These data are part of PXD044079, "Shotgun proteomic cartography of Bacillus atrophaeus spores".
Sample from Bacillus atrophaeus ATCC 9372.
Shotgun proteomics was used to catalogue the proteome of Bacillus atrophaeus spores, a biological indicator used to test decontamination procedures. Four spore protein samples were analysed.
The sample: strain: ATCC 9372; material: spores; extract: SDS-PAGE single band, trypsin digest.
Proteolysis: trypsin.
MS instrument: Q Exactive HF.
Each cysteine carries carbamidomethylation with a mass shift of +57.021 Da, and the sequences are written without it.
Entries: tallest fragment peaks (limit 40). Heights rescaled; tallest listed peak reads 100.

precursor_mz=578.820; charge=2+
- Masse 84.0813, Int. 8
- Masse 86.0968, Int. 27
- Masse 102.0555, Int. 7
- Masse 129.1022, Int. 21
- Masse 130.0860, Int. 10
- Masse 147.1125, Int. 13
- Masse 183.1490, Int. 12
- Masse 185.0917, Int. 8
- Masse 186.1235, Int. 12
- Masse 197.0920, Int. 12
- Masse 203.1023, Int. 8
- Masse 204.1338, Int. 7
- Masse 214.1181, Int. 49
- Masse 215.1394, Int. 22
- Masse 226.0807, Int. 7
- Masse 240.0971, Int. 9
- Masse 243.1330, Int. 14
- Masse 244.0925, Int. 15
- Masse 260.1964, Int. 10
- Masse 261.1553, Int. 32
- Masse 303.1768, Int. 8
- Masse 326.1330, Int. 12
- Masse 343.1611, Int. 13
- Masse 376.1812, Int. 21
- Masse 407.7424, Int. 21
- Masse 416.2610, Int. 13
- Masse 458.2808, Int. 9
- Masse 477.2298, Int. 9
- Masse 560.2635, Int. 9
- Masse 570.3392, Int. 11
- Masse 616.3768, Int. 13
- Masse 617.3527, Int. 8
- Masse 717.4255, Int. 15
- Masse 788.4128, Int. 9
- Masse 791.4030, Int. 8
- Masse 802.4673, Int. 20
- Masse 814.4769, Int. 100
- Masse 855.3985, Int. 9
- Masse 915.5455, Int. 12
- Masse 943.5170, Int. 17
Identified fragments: 303.1768 y(2) +QR, 416.2610 y(3) +I, 616.3768 y(5) +SL, 717.4255 y(6) +T, 814.4769 y(7) +P, 407.7424 y(7)++, 943.5170 y(8) +E, 214.1181 b(2) +VN, 343.1611 b(3) +E, 197.0920 b(2)-NH3, 326.1330 b(3)-NH3, 186.1235 a(2), 226.0807 internal NE-H2O, 244.0925 internal NE, 86.0968 imm L/I, 102.0555 imm E
Call: VNEPTSLIQR
Confidence in the match: very strong, 99%
PTMs: none; Formula: C49H85N15O17; Calculated mass: 1155.6248 Da; Matched intensity: 53%; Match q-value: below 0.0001; From protein: Oxidoreductase (BATR1942_14520, A0ABM5M0Z2); Protein's organism: Bacillus atrophaeus; Observed mass: 1155.625 Da